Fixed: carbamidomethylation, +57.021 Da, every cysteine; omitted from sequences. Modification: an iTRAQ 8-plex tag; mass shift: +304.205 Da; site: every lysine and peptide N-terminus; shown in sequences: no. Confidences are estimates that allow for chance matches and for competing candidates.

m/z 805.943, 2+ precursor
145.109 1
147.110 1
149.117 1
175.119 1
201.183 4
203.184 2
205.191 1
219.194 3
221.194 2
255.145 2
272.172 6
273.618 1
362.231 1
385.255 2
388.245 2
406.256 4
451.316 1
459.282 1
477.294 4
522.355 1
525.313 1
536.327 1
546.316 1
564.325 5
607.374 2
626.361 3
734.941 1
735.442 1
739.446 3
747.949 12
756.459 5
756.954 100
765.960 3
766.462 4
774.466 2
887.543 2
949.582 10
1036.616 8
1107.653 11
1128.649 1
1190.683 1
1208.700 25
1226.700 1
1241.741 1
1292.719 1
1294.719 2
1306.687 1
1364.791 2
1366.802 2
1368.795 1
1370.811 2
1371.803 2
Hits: {"TASPILTAS[+79.9663]LPR": "very likely, 85%", "TASPILT[+79.9663]ASLPR": "long shot, 15%"}
Too few site-determining ions to place the modification firmly.
Modified residues: phosphorylation on S9; Formula: C61[13C]7H120N18[15N]O23P; Monoisotopic mass: 1609.8747 Da; Cleavages seen: 8 of 11; Observed mass: 1609.871 Da
Identified fragments, taking the likeliest candidate: 756.95 precursor-H3PO4^2+, 1107.65 y_11-H3PO4, 949.58 y_9-H3PO4, 1036.62 y_10-H3PO4, 272.17 y_2, 756.46 b_5-H2O, 564.33 b_3, 477.29 b_2, 406.26 b_1, 626.36 y_6-H3PO4, 739.45 y_7-H3PO4, 887.54 b_6, 774.47 b_5, 255.15 y_2-NH3, 385.26 y_3, 536.33 a_3, 175.12 y_1, 1241.74 b_10-H3PO4, 546.32 b_3-H2O, 459.28 b_2-H2O, 525.31 y_5-H3PO4, 1128.65 b_9-H3PO4

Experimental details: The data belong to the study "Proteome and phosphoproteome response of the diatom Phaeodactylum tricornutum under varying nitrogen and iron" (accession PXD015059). The biological material was derived from Phaeodactylum tricornutum. Recorded for this sample: material: cells; fraction: fraction 1. Source instrument: LTQ Orbitrap Velos.